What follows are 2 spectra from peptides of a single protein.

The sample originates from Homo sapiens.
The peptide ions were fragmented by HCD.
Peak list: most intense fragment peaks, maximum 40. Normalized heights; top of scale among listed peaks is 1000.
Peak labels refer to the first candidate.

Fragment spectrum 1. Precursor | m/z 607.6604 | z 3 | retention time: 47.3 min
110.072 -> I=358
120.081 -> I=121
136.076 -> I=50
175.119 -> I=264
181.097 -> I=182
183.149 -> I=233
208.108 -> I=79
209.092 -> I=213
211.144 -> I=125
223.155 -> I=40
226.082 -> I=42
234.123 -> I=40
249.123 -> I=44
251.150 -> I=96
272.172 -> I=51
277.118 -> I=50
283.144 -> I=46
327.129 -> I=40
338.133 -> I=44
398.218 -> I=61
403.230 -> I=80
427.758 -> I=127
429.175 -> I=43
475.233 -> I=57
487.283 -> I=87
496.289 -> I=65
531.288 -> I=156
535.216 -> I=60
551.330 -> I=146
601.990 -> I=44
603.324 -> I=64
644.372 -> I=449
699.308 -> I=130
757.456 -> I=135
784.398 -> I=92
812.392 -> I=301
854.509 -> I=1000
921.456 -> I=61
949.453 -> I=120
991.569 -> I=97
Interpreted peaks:
175.119 y1 +R
403.230 y3 +ID
531.288 y4 +Q
644.372 y5 +I
757.456 y6 +I
854.509 y7 +P
427.758 y7^2+
991.569 y8 +H
496.289 y8^2+
487.283 y8-H2O^2+
208.108 b2-H2O
209.092 b2-NH3
338.133 b3-NH3
699.308 b6-H2O
812.392 b7-H2O
949.453 b8-H2O
475.233 b8-H2O^2+
183.149 PI-CO internal
211.144 PI internal
223.155 LH-CO internal
249.123 TF internal
251.150 LH internal
398.218 FLH internal
110.072 imm(H)
120.081 imm(F)
Putative peptide: QPENTFLHPIIQIDR (99%)

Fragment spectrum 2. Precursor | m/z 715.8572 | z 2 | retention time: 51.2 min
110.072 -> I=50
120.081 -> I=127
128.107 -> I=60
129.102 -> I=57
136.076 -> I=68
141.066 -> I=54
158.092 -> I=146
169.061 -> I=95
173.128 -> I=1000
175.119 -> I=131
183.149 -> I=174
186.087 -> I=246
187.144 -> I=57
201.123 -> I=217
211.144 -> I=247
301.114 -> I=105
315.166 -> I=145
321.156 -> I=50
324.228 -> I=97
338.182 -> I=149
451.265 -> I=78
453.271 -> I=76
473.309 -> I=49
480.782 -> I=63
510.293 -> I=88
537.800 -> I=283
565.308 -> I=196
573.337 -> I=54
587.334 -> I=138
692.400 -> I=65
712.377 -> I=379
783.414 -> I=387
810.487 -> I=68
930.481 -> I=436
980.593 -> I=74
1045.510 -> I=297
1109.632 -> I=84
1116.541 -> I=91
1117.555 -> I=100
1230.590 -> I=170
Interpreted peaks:
175.119 y1 +R
338.182 y2 +Y
451.265 y3 +L
565.308 y4 +N
712.377 y5 +F
783.414 y6 +A
930.481 y7 +F
1045.510 y8 +D
1116.541 y9 +A
1230.590 y10 +N
201.123 b2 +SI
315.166 b3 +N
158.092 y1-NH3
321.156 y2-NH3
173.128 a2
186.087 NA internal
301.114 NAD internal
120.081 imm(F)
136.076 imm(Y)
Putative peptide: SINADFAFNLYR (99%)

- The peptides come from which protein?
  Thyroxine-binding globulin (SERPINA7, P05543).

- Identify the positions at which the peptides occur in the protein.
  SINADFAFNLYR (44-55), QPENTFLHPIIQIDR (375-389).

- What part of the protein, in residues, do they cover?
  27 of 415 residues covered (7%).